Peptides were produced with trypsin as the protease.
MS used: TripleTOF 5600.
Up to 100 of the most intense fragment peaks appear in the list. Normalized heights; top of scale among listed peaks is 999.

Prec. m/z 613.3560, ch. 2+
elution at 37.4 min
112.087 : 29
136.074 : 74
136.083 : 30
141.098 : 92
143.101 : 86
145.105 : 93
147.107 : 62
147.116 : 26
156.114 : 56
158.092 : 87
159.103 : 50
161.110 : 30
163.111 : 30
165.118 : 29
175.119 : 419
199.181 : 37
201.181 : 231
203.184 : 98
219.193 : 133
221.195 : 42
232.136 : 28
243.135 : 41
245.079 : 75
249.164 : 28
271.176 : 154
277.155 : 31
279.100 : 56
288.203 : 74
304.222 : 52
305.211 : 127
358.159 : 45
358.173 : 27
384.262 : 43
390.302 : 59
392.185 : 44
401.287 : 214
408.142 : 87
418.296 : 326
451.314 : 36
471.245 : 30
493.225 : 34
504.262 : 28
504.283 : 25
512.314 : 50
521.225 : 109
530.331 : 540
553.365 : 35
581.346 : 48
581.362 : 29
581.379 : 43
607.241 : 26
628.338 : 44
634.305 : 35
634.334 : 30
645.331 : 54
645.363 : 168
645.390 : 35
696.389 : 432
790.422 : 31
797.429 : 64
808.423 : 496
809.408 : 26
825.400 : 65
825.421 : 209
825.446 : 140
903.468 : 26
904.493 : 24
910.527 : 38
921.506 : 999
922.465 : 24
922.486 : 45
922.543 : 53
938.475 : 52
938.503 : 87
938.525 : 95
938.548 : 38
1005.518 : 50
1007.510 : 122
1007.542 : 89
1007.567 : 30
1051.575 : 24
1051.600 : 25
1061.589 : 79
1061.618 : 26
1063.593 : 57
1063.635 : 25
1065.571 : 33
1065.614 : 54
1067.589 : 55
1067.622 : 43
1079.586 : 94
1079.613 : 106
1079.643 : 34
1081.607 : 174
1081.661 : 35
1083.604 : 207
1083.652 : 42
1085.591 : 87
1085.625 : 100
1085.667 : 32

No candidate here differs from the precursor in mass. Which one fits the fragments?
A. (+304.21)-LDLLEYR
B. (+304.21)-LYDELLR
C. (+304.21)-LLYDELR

(+304.21)-LYDELLR, labeled B.

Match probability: 0.99
Peak identities:
y1: 175.119
y2: 288.203
y3: 401.287
y4: 530.331
y5: 645.363
y6: 808.423
b1: 418.296
b2: 581.362
b3: 696.389
b4: 825.421
b6: 1051.600
y1-NH3: 158.092
y2-NH3: 271.176
y3-NH3: 384.262
y4-H2O: 512.314
y5-NH3: 628.338
a1: 390.302
a2: 553.365
internal DEL: 358.159
internal YDE: 408.142
internal DELL: 471.245
internal YDEL: 521.225
immonium R-NH3: 112.087
immonium Y: 136.074
intact tag: 305.211